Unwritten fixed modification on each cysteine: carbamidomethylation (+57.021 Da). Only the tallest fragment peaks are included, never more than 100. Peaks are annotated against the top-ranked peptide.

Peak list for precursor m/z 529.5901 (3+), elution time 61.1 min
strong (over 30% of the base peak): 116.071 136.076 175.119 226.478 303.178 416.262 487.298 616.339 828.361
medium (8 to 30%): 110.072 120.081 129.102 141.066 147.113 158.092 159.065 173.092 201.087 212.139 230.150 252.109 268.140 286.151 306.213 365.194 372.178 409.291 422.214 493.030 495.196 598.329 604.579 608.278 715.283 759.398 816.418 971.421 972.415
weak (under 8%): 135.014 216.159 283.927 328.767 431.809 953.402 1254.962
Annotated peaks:
m/z 110.072: immonium H
m/z 136.076: immonium Y
m/z 158.092: y1-NH3
m/z 173.092: int(GE(me)-CO)
m/z 175.119: y1
m/z 201.087: int(GE(me))
m/z 252.109: int(GGH)
m/z 286.151: y2-NH3
m/z 303.178: y2
m/z 365.194: b4
m/z 416.262: y3
m/z 422.214: b5
m/z 487.298: y4
m/z 598.329: y5-H2O
m/z 608.278: b7
m/z 616.339: y5
m/z 759.398: y6
m/z 816.418: y7
m/z 828.361: b9
m/z 953.402: b10-H2O
m/z 971.421: b10
Best candidate: IGGHGGEYGE(me)EALQR
Posterior probability: 90%
Modified residues: methylation on E10
Monoisotopic mass: 1585.7485 Da
Observed mass: 1585.748 Da
Order not shown by the fragments: I1-H4, G6-E7

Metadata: This sample is of Rattus norvegicus origin. Experimental condition: strain: Wistar; material: cerebrospinal fluid extracellular vesicles; extract: size-exclusion EV isolation, RIPA lysis, tryptic digest. Protein cleavage by trypsin. Tandem mass spectra were obtained on Q Exactive HF-X.